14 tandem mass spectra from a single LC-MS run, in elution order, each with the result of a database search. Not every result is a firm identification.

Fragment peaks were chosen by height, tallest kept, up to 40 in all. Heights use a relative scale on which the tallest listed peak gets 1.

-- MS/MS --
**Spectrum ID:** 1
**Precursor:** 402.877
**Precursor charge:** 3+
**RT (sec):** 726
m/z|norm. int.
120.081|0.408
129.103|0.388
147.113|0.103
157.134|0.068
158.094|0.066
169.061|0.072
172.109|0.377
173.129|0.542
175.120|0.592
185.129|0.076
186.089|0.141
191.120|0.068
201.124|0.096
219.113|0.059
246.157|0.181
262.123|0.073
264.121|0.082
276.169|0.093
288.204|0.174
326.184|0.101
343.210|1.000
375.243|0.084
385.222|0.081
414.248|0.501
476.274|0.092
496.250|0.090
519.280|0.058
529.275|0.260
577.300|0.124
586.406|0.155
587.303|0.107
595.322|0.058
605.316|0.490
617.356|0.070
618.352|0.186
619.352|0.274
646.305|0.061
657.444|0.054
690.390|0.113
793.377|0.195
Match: FKVSDTDAPAR
Estimated probability: 98%
Chemical formula: C52H83N15O18; Calculated mass: 1205.6041 Da; Intensity explained: 51%; Backbone bonds with an ion: 8 of 10; Precursor neutral mass: 1205.609 Da; Residues whose order the peaks leave open: F1-K2, S4-D5
Annotation: 120.081 is imm(F) | 158.094 is y1-NH3 | 172.109 is y3++ | 175.120 is y1 | 246.157 is y2 | 276.169 is b2 | 326.184 is y3-NH3 | 343.210 is y3 | 375.243 is b3 | 414.248 is y4 | 529.275 is y5 | 577.300 is b5 | 793.377 is b7

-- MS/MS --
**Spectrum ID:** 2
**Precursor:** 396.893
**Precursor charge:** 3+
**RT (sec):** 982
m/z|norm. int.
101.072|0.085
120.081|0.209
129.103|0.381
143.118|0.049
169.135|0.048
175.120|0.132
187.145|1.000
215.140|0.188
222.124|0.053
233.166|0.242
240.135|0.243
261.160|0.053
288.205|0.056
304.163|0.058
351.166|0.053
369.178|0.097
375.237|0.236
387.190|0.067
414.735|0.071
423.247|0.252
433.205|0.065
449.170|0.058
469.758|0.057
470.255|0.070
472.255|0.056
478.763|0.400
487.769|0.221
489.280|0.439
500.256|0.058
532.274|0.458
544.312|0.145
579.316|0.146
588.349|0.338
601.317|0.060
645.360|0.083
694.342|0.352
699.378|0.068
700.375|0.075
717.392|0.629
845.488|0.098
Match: TLEKEVNSLR
Estimated probability: 99%
Chemical formula: C50H89N15O18; Calculated mass: 1187.6510 Da; Intensity explained: 61%; Backbone bonds with an ion: 9 of 9; Precursor neutral mass: 1187.657 Da; Residues whose order the peaks leave open: none
Annotation: 175.120 is y1 | 187.145 is a2 | 215.140 is b2 | 288.205 is y2 | 369.178 is int(EKE-H2O) | 375.237 is y3 | 387.190 is int(EKE) | 414.735 is y7-NH3++ | 423.247 is y7++ | 472.255 is y4-NH3 | 478.763 is y8-H2O++ | 487.769 is y8++ | 489.280 is y4 | 544.312 is y9++ | 588.349 is y5 | 601.317 is b5 | 699.378 is y6-H2O | 717.392 is y6 | 845.488 is y7

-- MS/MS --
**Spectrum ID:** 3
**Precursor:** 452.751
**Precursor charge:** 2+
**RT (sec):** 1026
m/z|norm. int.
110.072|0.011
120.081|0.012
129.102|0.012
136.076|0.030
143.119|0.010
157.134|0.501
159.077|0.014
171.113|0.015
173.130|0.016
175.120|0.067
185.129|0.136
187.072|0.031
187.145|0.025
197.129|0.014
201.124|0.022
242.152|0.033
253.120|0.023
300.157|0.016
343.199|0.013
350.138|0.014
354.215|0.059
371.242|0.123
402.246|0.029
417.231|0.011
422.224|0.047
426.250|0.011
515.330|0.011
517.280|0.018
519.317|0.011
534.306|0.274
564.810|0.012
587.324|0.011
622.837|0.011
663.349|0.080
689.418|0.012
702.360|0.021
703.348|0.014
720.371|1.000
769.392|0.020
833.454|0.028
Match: ALGEYPVR
Estimated probability: 99%
Chemical formula: C41H65N11O12; Calculated mass: 903.4814 Da; Intensity explained: 89%; Backbone bonds with an ion: 6 of 7; Precursor neutral mass: 903.487 Da; Residues whose order the peaks leave open: P6-V7
Annotation: 136.076 is imm(Y) | 143.119 is int(LG-CO) | 157.134 is a2 | 159.077 is int(GE-CO) | 171.113 is int(LG) | 175.120 is y1 | 185.129 is b2 | 187.072 is int(GE) | 197.129 is int(PV) | 242.152 is b3 | 300.157 is int(LGE) | 350.138 is int(GEY) | 354.215 is y3-NH3 | 371.242 is y3 | 417.231 is y7++ | 517.280 is y4-NH3 | 534.306 is y4 | 663.349 is y5 | 702.360 is y6-H2O | 703.348 is y6-NH3 | 720.371 is y6 | 833.454 is y7

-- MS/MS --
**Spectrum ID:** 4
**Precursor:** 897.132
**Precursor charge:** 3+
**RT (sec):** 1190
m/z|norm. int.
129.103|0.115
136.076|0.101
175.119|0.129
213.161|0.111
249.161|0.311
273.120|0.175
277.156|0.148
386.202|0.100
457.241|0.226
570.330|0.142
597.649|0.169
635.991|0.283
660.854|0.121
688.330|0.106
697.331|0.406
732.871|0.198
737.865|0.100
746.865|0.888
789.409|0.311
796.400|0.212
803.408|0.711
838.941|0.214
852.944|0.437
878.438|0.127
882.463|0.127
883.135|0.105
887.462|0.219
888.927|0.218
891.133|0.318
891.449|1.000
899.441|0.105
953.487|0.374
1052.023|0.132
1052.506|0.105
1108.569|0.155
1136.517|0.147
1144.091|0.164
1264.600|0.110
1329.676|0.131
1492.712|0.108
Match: SGQLAIVDDQGREREKYTLPNGSR
Estimated probability: 90%
Chemical formula: C112H185N37O40; Calculated mass: 2688.3580 Da; Intensity explained: 37%; Backbone bonds with an ion: 8 of 23; Precursor neutral mass: 2688.374 Da; Residues whose order the peaks leave open: S1-Q3, V7-D8, Q10-E13, R14-S23
Annotation: 136.076 is imm(Y) | 175.119 is y1 | 273.120 is b3 | 386.202 is b4 | 457.241 is b5 | 570.330 is b6 | 660.854 is y11++ | 887.462 is y15-NH3++ | 891.133 is prec-H2O+++ | 891.449 is prec-NH3+++ | 899.441 is b9 | 953.487 is y16++ | 1052.023 is y18-NH3++ | 1108.569 is y19-NH3++ | 1144.091 is y20-NH3++

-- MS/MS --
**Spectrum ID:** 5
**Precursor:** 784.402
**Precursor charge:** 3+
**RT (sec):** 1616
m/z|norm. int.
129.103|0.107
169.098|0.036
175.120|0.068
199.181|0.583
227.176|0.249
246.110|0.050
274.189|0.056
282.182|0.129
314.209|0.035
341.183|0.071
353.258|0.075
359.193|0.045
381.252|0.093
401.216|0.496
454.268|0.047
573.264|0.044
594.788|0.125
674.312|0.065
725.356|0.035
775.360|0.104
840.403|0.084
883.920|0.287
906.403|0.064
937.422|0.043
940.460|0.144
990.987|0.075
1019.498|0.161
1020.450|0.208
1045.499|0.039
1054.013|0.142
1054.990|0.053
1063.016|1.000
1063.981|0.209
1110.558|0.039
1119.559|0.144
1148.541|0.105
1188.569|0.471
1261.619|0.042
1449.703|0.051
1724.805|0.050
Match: ILSGTISTESTLKNMTTGDPER
Estimated probability: 99%
Chemical formula: C97H167N27O38S; Calculated mass: 2350.1686 Da; Intensity explained: 74%; Backbone bonds with an ion: 17 of 21; Precursor neutral mass: 2350.184 Da; Residues whose order the peaks leave open: T8-E9, S10-T11, G18-D19, P20-E21
Annotation: 175.120 is y1 | 199.181 is a2 | 227.176 is b2 | 246.110 is int(SGT) | 314.209 is b3 | 359.193 is int(LSGT) | 401.216 is y3 | 454.268 is b5-H2O | 573.264 is y5 | 674.312 is y6 | 725.356 is y13++ | 775.360 is y7 | 840.403 is y15++ | 883.920 is y16++ | 906.403 is y8 | 940.460 is y17++ | 990.987 is y18++ | 1019.498 is y19++ | 1020.450 is y9 | 1054.013 is y20-H2O++ | 1063.016 is y20++ | 1110.558 is y21-H2O++ | 1119.559 is y21++ | 1148.541 is y10 | 1261.619 is y11 | 1449.703 is y13

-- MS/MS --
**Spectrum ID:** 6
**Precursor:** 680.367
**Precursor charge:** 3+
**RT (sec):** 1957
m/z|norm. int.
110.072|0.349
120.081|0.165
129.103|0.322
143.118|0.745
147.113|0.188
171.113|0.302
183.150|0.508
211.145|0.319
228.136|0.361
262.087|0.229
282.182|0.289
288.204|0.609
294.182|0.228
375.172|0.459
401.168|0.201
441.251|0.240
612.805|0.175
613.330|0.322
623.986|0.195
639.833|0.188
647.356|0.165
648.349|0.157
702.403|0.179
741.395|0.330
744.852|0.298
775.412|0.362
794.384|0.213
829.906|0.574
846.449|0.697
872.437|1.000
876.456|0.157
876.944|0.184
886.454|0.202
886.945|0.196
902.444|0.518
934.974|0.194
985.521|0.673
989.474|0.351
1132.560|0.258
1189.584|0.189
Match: KGLGVEGPYGEHLWLDIR
Estimated probability: 60%
Precursor neutral mass: 2038.079 Da
Annotation: 110.072 is imm(H) | 282.182 is b3-NH3 | 288.204 is y2 | 612.805 is b12++ | 702.403 is y5 | 876.456 is b16++
Probable second peptide in the scan: INM(ox)IMQTAFFK [z=2] - 147.113 is y1 | 228.136 is b2 | 294.182 is y2 | 375.172 is b3 | 441.251 is y3 | 613.330 is y5 | 741.395 is y6 | 872.437 is y7 | 985.521 is y8 | 1132.560 is y9

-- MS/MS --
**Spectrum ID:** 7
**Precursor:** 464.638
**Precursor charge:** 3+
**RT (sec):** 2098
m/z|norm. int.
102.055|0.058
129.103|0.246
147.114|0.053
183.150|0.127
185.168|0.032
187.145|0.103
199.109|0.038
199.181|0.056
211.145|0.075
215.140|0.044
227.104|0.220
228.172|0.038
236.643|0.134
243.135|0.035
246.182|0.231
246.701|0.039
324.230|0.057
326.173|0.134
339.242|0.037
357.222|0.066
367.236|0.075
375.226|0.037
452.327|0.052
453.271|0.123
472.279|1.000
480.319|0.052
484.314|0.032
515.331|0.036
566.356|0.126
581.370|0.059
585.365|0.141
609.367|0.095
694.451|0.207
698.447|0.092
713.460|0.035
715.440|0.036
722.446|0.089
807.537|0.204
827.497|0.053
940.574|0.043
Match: IKPILELIPEVK
Estimated probability: 99%
Chemical formula: C67H118N14O17; Calculated mass: 1390.8799 Da; Intensity explained: 82%; Backbone bonds with an ion: 9 of 11; Precursor neutral mass: 1390.892 Da; Residues whose order the peaks leave open: I1-P3
Annotation: 102.055 is imm(E) | 129.103 is y1-H2O | 147.114 is y1 | 183.150 is int(PI-CO) | 199.109 is int(PE-CO) | 211.145 is int(PI) | 215.140 is int(LE-CO) | 227.104 is int(PE) | 228.172 is y2-H2O | 236.643 is y4++ | 243.135 is int(LE) | 246.182 is y2 | 324.230 is int(PIL) | 326.173 is int(PEV) | 339.242 is b3 | 375.226 is y3 | 452.327 is b4 | 453.271 is int(PILE) | 472.279 is y4 | 566.356 is int(PILEL) | 585.365 is y5 | 694.451 is b6 | 698.447 is y6 | 807.537 is b7 | 827.497 is y7 | 940.574 is y8

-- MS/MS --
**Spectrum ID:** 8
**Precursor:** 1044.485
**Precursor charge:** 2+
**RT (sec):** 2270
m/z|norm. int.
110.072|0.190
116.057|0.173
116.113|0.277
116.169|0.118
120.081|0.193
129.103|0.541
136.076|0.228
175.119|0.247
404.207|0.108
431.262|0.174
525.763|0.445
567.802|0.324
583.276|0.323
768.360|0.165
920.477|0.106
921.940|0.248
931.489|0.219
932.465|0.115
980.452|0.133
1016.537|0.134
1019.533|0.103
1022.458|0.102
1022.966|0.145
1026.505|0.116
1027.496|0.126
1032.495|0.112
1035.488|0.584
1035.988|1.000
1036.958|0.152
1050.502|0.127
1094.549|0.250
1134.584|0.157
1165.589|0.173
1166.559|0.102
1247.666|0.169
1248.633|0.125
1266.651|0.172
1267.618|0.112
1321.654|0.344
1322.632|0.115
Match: EIMSYIADDFREMTPNR
Estimated probability: 60%
Precursor neutral mass: 2086.955 Da
Annotation: 120.081 is imm(F) | 136.076 is imm(Y) | 175.119 is y1 | 525.763 is y8++ | 583.276 is y9++ | 1032.495 is y8-H2O | 1035.488 is prec-H2O++ | 1035.988 is prec-H2O++ isotope | 1050.502 is y8

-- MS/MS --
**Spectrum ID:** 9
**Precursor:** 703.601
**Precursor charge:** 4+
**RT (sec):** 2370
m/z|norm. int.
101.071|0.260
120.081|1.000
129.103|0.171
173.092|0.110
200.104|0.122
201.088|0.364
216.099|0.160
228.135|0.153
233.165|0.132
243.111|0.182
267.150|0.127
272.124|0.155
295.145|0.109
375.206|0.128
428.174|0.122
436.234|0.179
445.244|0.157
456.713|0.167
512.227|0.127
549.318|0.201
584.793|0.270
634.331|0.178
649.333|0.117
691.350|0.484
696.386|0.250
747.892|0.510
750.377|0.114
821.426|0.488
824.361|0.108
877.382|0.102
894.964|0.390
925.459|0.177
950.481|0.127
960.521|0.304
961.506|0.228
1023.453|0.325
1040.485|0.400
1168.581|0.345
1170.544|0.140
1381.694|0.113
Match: TNDPHSATAQFFINVKDNDFLNFR
Estimated probability: 99%
Chemical formula: C126H183N35O39; Calculated mass: 2810.3412 Da; Intensity explained: 75%; Backbone bonds with an ion: 13 of 23; Precursor neutral mass: 2810.375 Da; Residues whose order the peaks leave open: T1-N2, D3-T8, A9-Q10, N18-D19, N22-R24
Annotation: 101.071 is imm(Q) | 120.081 is imm(F) | 173.092 is int(AT) | 200.104 is int(AQ) | 216.099 is b2 | 228.135 is int(IN) | 267.150 is int(FF-CO) | 295.145 is int(FF) | 375.206 is int(FIN) | 436.234 is y3 | 512.227 is b10++ | 549.318 is y4 | 584.793 is y9++ | 634.331 is y10++ | 691.350 is y11++ | 696.386 is y5 | 747.892 is y12++ | 821.426 is y13++ | 824.361 is b8 | 877.382 is b9-H2O | 894.964 is y14++ | 925.459 is y7 | 950.481 is y15-NH3++ | 1023.453 is b10 | 1040.485 is y8 | 1168.581 is y9 | 1381.694 is y11
Probable second peptide in the scan: AEASSPLTGFLGGQA [z=2] - 201.088 is b2 | 272.124 is b3 | 445.244 is y5 | 649.333 is y7 | 750.377 is y8 | 960.521 is y10

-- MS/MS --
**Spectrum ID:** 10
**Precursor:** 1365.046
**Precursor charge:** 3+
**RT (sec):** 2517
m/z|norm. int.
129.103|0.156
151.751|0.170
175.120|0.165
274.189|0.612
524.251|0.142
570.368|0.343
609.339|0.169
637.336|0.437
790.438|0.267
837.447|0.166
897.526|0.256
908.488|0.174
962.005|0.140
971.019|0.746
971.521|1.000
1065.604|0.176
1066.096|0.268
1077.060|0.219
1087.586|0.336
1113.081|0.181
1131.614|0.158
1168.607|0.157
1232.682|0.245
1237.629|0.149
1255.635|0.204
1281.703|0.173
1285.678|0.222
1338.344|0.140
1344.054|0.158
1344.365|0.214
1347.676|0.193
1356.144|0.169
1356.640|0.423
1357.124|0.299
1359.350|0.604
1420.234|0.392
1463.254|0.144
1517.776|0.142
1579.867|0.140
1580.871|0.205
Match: EGLSHLSLAM(ox)LSPGDVVFAPDPTYPIHTYAPVIAGADVR
Estimated probability: 90%
Chemical formula: C186H286N46O56S; Calculated mass: 4092.0667 Da; Intensity explained: 61%; Backbone bonds with an ion: 14 of 38; Precursor neutral mass: 4092.116 Da; Residues whose order the peaks leave open: E1-H5, S7-L8, M10-L11, P13-A19, P20-D21, P22-Y24, P25-H27, Y29-A30, P31-D37
Annotation: 175.120 is y1 | 274.189 is y2 | 524.251 is b5 | 609.339 is a6 | 637.336 is b6 | 790.438 is y15++ | 837.447 is b8 | 897.526 is y9 | 908.488 is b9 | 962.005 is b19-H2O++ | 971.019 is y18++ | 971.521 is y18++ isotope | 1077.060 is y20++ | 1131.614 is y11 | 1168.607 is b11 | 1232.682 is y12 | 1237.629 is b12-H2O | 1255.635 is b12 | 1359.350 is prec-NH3+++ | 1463.254 is y28++ | 1579.867 is y15 | 1580.871 is y15 isotope

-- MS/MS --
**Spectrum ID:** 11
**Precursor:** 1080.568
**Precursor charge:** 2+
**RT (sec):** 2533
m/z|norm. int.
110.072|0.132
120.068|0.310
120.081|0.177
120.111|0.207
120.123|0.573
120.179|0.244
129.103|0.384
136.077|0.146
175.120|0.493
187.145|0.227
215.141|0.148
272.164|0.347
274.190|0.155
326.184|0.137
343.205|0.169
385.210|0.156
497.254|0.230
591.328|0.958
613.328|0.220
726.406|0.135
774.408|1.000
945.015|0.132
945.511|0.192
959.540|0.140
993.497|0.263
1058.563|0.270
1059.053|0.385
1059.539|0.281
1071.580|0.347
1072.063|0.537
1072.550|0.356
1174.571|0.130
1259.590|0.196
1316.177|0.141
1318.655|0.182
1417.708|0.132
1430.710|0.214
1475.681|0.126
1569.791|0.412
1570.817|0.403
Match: AAELLDIVGLGDRMDFTPAR
Estimated probability: 90%
Chemical formula: C94H154N26O30S; Calculated mass: 2159.1045 Da; Intensity explained: 43%; Backbone bonds with an ion: 7 of 19; Precursor neutral mass: 2159.121 Da; Residues whose order the peaks leave open: A1-E3, L5-D6, V8-D12, R13-D15, F16-A19
Annotation: 120.081 is imm(F) | 175.120 is y1 | 326.184 is y3-NH3 | 385.210 is b4 | 591.328 is y5 | 613.328 is b6 | 726.406 is b7 | 774.408 is y14++ | 945.015 is y17++ | 945.511 is y17++ isotope | 993.497 is y8 | 1072.063 is prec-NH3++ | 1417.708 is y13-NH3 | 1569.791 is b15

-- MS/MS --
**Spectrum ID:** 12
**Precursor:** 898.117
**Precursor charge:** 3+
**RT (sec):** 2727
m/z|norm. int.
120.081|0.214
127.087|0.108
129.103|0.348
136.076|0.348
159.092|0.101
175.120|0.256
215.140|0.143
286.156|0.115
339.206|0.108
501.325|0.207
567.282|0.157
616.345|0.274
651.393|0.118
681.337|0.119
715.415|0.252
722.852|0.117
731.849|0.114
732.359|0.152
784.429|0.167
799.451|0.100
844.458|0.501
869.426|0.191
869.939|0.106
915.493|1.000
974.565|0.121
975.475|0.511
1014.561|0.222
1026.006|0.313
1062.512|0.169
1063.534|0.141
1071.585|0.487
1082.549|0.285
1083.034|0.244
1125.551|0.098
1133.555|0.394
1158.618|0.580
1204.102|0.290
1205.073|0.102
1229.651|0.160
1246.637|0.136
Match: VWGWLTPDGTEVFDKTLRDWDR
Estimated probability: 90%
Chemical formula: C124H178N32O36; Calculated mass: 2691.3082 Da; Intensity explained: 29%; Backbone bonds with an ion: 6 of 21; Precursor neutral mass: 2691.329 Da; Residues whose order the peaks leave open: V1-W2, G3-W4, P7-D8, G9-D21
Annotation: 120.081 is imm(F) | 159.092 is imm(W) | 175.120 is y1 | 286.156 is b2 | 869.426 is y14++ | 975.475 is y16++ | 1026.006 is y17++ | 1071.585 is y8-H2O | 1082.549 is y18++ | 1204.102 is y20++
Probable second peptide in the scan: VGDDGKVLDYAIDTASGVAEVDAAALR [z=3] - 616.345 is y6 | 715.415 is y7 | 784.429 is b8 | 844.458 is y8 | 915.493 is y9 | 1014.561 is y10 | 1062.512 is b10 | 1133.555 is b11 | 1158.618 is y12 | 1229.651 is y13 | 1246.637 is b12

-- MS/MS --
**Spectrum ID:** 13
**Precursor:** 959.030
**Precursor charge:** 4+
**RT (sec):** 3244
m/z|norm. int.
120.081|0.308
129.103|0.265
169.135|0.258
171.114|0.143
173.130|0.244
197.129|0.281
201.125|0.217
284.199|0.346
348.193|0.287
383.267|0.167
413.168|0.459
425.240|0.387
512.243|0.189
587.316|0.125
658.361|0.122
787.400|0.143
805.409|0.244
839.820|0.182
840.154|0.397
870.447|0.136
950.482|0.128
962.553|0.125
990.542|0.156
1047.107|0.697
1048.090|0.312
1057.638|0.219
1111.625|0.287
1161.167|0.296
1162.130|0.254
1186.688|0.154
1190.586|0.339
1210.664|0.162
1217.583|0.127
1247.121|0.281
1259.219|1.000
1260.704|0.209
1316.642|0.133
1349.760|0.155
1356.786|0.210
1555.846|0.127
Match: SIFVSAAEPAEDVPVVEPVDLLAQGLEGEELALAVKK
Estimated probability: 90%
Chemical formula: C173H282N40O57; Calculated mass: 3832.0398 Da; Intensity explained: 71%; Backbone bonds with an ion: 11 of 36; Precursor neutral mass: 3832.091 Da; Residues whose order the peaks leave open: S1-I2, V4-E8, P9-D12, P14-V15, P18-Q24, G25-L26, G28-K37
Annotation: 120.081 is imm(F) | 129.103 is y1-H2O | 169.135 is int(VP-CO) | 171.114 is int(GL) | 173.130 is a2 | 197.129 is int(VP) | 201.125 is b2 | 284.199 is int(LAV) | 348.193 is b3 | 413.168 is int(PAED) | 512.243 is int(PAEDV) | 587.316 is b6-H2O | 658.361 is b7-H2O | 787.400 is b8-H2O | 805.409 is b8 | 839.820 is y24+++ | 840.154 is y24+++ isotope | 1047.107 is y20++ | 1057.638 is y10 | 1111.625 is y21++ | 1161.167 is y22++ | 1186.688 is y11 | 1217.583 is b12 | 1259.219 is y24++ | 1316.642 is b13 | 1356.786 is y13

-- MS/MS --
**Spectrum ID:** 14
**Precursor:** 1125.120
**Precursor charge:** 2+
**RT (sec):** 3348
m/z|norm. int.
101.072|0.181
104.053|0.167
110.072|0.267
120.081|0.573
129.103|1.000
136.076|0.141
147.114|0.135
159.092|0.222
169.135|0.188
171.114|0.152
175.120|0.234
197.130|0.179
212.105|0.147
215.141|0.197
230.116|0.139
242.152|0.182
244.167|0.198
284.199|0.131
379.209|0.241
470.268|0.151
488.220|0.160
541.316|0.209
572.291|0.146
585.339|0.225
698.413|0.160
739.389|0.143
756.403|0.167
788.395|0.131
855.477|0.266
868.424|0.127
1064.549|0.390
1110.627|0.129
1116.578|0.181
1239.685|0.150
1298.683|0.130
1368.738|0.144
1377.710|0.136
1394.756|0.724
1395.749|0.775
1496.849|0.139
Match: VALWATNVPYWVALQFATAK
Estimated probability: 90%
Chemical formula: C110H161N25O26; Calculated mass: 2248.2045 Da; Intensity explained: 51%; Backbone bonds with an ion: 6 of 19; Precursor neutral mass: 2248.225 Da; Residues whose order the peaks leave open: V1-A2, W4-A5, T6-N7, P9-A19
Annotation: 101.072 is imm(Q) | 120.081 is imm(F) | 129.103 is y1-H2O | 136.076 is imm(Y) | 147.114 is y1 | 159.092 is imm(W) | 171.114 is b2 | 284.199 is b3 | 541.316 is b5 | 739.389 is b7-NH3 | 756.403 is b7 | 855.477 is b8 | 1394.756 is y12 | 1395.749 is y12 isotope

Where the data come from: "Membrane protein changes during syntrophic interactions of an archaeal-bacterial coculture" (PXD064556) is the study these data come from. The study covers Nitratidesulfovibrio vulgaris str. Hildenborough and Methanococcus maripaludis S2. Recorded for this sample: material: whole cells; medium: CCMA medium, anaerobic, 37 °C; time: stationary phase. Enzyme used for proteolysis: trypsin. Mass spectrometer Orbitrap Exploris 480, fragmentation HCD.